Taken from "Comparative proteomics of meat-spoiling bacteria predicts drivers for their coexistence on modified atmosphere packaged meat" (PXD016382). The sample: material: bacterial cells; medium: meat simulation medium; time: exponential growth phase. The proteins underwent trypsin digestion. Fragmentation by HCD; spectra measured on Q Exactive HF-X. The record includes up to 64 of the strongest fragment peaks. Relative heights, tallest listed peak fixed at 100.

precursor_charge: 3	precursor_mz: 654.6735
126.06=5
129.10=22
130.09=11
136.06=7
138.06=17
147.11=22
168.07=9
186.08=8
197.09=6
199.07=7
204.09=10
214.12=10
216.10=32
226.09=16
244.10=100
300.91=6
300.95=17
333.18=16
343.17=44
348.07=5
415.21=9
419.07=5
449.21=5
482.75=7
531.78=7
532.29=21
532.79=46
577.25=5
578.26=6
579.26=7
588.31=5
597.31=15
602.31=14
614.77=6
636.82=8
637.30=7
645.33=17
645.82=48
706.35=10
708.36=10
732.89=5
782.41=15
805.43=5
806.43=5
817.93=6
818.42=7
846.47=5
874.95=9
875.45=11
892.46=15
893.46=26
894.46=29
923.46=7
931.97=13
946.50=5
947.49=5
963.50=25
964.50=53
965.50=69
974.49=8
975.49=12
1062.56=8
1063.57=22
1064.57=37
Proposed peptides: {"VNNATTEEKESLNQEKK": 0.90}
Monoisotopic mass: 1960.9702 Da; Precursor error: +14.5 ppm; Share of listed intensity explained: 14%; Cleavages seen: 6 of 16; Protein: Uncharacterized protein (CKN69_01245, A0A7Z8D0J4); Taxon: Carnobacterium divergens
Peak identities: 129.10 [y1-H2O]; 130.09 [y1-NH3]; 147.11 [y1]; 197.09 [b2-NH3]; 214.12 [b2]; 782.41 [y13++]; 817.93 [y14++]; 818.42 [y14++ isotope]; 846.47 [y7]; 874.95 [y15++]; 875.45 [y15++ isotope]; 923.46 [y16-NH3++]; 931.97 [y16++]